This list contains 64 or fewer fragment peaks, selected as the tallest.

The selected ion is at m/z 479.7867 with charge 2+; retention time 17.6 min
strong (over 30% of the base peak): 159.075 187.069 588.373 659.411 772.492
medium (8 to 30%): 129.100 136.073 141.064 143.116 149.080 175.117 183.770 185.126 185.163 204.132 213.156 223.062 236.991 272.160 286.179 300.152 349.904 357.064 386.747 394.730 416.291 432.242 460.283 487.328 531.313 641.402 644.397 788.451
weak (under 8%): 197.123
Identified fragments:
mz,ion
416.291,y3 +LRK
487.328,y4 +A
588.373,y5 +T
659.411,y6 +A
772.492,y7 +L
386.747,y7²⁺
187.069,b2 +GE
300.152,b3 +L
129.100,y1-H2O
286.179,y5-NH3²⁺
641.402,y6-H2O
159.075,a2
272.160,a3
185.126,int LA
Peptide: GELATALRK (very strong, 99%)
Elemental formula: C41H75N13O13 | Monoisotopic mass: 957.5607 Da | Explained intensity: 61% | Cleavages seen: 5 of 8 | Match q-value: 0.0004 | Precursor neutral mass: 957.559 Da | Stretches of unproven order: G1-E2, L7-K9

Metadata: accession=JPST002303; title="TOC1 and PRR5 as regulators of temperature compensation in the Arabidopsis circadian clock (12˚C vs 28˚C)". The material is from Arabidopsis thaliana. The proteins underwent trypsin digestion. Instrument: Orbitrap Exploris 480, HCD.